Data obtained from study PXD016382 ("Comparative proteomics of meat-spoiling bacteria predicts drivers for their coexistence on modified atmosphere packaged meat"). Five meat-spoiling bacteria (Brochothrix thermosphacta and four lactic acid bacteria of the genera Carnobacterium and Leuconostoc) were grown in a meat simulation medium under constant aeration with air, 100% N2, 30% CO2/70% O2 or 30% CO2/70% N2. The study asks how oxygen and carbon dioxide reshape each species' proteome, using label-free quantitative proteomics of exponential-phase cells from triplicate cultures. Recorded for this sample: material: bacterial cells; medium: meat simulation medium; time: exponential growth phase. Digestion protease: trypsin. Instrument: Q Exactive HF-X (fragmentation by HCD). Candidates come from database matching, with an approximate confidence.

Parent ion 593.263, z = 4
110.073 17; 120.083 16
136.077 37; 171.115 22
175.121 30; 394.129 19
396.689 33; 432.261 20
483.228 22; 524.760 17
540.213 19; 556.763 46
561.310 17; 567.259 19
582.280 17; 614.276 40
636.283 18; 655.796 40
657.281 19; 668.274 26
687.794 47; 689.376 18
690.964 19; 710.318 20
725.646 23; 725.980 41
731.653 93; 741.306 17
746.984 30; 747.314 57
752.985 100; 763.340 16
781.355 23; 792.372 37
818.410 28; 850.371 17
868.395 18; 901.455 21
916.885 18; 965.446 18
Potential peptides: {"IGETHDGASQM(+15.99)DFM(+15.99)EQEKER": "confident"}
Modified residues: oxidation on M11 and oxidation on M14
Theoretical neutral mass: 2368.9900 Da
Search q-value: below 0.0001
Residues the ladder does not order: D6-G7, E15-Q16, K18-E19
Fragment assignments: 110.073: Imm-H, 120.083: Imm-F, 171.115: b2, 175.121: y1, 432.261: y3, 483.228: y7^2, 524.760: y8-CH4SO^2, 556.763: y8^2, 561.310: y4, 582.280: y9-CH4SO^2, 614.276: y9^2, 655.796: y10-CH4SO^2, 657.281: y16^3, 687.794: y10^2, 690.964: y17^3, 710.318: b7, 752.985: y19^3, 763.340: b8-H2O, 781.355: b8, 818.410: y6, 868.395: b9, 901.455: y7-CH4SO, 916.885: y15^2, 965.446: y7